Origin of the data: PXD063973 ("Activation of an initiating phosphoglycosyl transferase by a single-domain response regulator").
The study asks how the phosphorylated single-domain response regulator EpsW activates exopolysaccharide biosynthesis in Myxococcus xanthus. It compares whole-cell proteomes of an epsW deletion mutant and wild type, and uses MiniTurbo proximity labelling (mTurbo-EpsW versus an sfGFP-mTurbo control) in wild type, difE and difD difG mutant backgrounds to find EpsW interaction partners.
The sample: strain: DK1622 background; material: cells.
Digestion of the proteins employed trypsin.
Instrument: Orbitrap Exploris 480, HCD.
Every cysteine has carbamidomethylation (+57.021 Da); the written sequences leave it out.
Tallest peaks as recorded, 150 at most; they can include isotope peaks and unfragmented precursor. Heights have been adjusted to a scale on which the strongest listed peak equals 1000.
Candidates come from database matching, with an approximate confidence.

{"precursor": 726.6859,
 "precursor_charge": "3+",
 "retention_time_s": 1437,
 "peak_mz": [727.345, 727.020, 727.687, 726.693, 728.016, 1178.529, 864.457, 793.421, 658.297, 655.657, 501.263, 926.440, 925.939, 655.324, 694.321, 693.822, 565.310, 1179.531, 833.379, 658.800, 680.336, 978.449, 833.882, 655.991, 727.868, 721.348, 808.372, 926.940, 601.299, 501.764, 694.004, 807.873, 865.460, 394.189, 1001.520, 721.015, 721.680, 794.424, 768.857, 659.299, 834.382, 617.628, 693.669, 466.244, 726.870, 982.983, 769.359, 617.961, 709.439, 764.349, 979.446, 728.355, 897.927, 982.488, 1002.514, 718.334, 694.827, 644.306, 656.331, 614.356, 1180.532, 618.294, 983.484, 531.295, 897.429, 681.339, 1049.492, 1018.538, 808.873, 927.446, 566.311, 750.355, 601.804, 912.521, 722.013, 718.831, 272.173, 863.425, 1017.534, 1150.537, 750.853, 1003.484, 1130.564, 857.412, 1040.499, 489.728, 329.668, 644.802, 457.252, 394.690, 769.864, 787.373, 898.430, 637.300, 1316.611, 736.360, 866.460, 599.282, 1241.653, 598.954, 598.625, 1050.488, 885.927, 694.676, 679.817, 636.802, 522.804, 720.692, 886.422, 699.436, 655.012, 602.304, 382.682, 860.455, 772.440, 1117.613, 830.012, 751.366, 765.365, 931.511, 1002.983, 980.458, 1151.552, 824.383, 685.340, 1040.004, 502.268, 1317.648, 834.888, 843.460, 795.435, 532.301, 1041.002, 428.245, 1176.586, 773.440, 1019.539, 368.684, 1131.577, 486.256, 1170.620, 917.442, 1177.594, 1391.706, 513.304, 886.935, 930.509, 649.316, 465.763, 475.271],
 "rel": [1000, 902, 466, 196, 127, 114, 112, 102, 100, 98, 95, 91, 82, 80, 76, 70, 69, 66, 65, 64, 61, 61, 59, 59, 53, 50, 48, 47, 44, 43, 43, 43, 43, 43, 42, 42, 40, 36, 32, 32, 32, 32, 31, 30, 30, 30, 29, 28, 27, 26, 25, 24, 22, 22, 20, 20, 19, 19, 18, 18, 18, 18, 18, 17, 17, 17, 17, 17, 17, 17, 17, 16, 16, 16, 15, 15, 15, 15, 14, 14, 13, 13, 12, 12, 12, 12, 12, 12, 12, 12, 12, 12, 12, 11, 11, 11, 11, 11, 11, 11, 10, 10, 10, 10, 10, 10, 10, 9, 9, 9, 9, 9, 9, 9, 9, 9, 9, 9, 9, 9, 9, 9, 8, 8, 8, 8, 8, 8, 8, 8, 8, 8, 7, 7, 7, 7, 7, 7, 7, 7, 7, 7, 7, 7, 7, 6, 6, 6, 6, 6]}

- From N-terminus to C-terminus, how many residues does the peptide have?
  Residues: 18.

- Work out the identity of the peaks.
  y5++ at 329.668; y6++ at 394.189; y6++ 13C at 394.690; b5 at 513.304; y15+++ at 617.628; y15+++ 13C at 617.961; y15+++ 13C2 at 618.294; y10++ at 636.802; y10++ 13C at 637.300; y16+++ at 655.324; y16+++ 13C at 655.657; y16+++ 13C2 at 655.991; y16+++ 13C3 at 656.331; y17+++ at 693.669; y17+++ 13C at 694.004; y11++ at 718.334; y11++ 13C at 718.831; precursor-H2O+++ at 720.692; precursor-NH3+++ at 721.015; precursor-NH3+++ 13C at 721.348; precursor-NH3+++ 13C2 at 721.680; precursor-NH3+++ 13C3 at 722.013; precursor+++ at 726.693; y12++ at 768.857; y12++ 13C at 769.359; y12++ 13C2 at 769.864; y6 at 787.373; y13-H2O++ at 824.383; y13++ at 833.379; y13++ 13C at 833.882; y13++ 13C2 at 834.382; y13++ 13C3 at 834.888; y14++ at 897.429; y14++ 13C at 897.927; y14++ 13C2 at 898.430; y15++ at 925.939; y15++ 13C at 926.440; y15++ 13C2 at 926.940; y15++ 13C3 at 927.446; y16++ at 982.488; y16++ 13C at 982.983; y16++ 13C2 at 983.484; y17++ at 1040.004; y17++ 13C at 1040.499; y17++ 13C2 at 1041.002; b12 at 1391.706

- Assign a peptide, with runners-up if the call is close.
  VDIGKETYWALDEPDRDR
Estimated probability: 0.99
Next best: nothing close